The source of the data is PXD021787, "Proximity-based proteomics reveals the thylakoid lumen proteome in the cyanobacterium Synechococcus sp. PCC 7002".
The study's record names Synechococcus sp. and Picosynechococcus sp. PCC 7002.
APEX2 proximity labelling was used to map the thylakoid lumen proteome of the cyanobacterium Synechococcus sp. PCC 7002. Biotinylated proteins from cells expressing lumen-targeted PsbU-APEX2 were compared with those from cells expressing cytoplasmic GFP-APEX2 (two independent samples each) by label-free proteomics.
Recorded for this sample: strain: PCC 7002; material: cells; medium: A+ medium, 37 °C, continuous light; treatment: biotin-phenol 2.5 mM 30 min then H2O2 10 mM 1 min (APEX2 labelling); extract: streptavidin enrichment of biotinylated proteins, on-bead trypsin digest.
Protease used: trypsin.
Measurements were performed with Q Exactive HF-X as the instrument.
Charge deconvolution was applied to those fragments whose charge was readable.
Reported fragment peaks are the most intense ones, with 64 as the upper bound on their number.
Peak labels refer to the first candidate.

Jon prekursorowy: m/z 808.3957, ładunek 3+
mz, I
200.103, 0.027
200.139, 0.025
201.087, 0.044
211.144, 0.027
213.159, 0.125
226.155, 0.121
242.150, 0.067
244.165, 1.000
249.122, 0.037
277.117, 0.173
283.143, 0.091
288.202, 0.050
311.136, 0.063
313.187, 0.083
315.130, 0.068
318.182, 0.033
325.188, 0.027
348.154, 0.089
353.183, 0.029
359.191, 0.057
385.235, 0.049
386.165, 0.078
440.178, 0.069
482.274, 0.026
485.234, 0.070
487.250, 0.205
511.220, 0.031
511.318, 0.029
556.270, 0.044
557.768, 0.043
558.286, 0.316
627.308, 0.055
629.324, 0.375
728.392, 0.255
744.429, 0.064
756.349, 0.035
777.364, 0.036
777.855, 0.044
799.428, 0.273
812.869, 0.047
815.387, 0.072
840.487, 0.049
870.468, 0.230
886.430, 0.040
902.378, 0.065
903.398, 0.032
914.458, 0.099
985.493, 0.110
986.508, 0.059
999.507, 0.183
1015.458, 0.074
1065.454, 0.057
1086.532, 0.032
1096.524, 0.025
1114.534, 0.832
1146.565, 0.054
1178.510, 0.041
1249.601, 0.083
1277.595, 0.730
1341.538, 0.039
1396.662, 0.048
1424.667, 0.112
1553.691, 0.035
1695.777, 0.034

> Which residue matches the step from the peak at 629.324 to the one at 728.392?
The gap amounts to 99.068; the matching residue is valine (V) at residue mass 99.068.

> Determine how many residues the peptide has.
A total of 23 residues.

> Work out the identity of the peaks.
y2+ 244.165
y3+ 359.191
y5+ 487.250
y6+ 558.286
y7+ 629.324
y8+ 728.392
y9+ 799.428
y10+ 870.468
y11+ 999.507
y12+ 1146.565
b2+ 213.159
b7+ 815.387
b8+ 914.458
b9+ 985.493
b10+ 1114.534
b10++ 557.768
b11+ 1277.595
b12+ 1424.667
b13++ 777.364
b14++ 812.869
b15+ 1695.777
y2-H2O+ 226.155
b10-H2O+ 1096.524
a10+ 1086.532
a11+ 1249.601
a12+ 1396.662
int(AAG) 200.103
int(AE) 201.087
int(AAV) 242.150
int(FE-CO) 249.122
int(FE) 277.117
int(YF-CO) 283.143
int(YF) 311.136
int(AAVA) 313.187
int(AGAD) 315.130
int(FEA) 348.154
int(EYF) 440.178
int(AEYF) 511.220

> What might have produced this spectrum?
#1 VLTDDRDVAEYFEAAVAAGADPK, 99%

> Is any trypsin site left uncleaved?
1 found, after R6.

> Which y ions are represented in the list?
y2, y3, y5, y6, y7, y8, y9, y10, y11 and y12.